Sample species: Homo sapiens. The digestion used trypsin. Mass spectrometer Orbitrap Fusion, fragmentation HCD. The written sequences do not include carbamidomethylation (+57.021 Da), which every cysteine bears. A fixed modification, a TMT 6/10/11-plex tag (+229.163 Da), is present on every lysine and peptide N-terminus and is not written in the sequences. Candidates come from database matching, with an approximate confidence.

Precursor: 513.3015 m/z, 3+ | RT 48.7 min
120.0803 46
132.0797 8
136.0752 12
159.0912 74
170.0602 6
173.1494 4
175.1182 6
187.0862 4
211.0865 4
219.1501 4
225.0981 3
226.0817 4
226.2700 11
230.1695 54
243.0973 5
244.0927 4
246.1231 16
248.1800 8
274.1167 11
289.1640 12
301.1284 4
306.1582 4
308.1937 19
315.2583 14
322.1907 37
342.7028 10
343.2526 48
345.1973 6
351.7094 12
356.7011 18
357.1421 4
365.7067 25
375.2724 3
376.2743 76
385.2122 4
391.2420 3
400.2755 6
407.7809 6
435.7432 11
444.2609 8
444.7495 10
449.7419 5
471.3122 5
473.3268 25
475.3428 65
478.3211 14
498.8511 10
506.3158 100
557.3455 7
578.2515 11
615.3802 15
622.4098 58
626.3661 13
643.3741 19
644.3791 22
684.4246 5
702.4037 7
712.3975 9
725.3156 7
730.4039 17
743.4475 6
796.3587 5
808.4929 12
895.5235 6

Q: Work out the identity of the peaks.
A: 376.2743 is y1+ +K; 475.3428 is y2+ +V; 622.4098 is y3+ +F; 808.4929 is y4+ +W; 895.5235 is y5+ +S; 343.2526 is b1+ +L; 506.3158 is b2+ +Y; 643.3741 is b3+ +H; 322.1907 is b3++; 730.4039 is b4+ +S; 365.7067 is b4++; 712.3975 is b4-H2O+; 356.7011 is b4-H2O++; 449.7419 is b5-H2O++; 315.2583 is a1+; 478.3211 is a2+; 615.3802 is a3+; 225.0981 is int. HS; 246.1231 is int. SW-CO; 274.1167 is int. SW; 301.1284 is int. YH; 120.0803 is imm F; 136.0752 is imm Y; 159.0912 is imm W; 230.1695 is cleaved tag

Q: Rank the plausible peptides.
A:
  LYHSWFVK | 0.99

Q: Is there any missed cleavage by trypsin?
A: Count: 0.

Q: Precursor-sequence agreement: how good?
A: A theoretical m/z of 513.3026 puts the error at -2.1 ppm.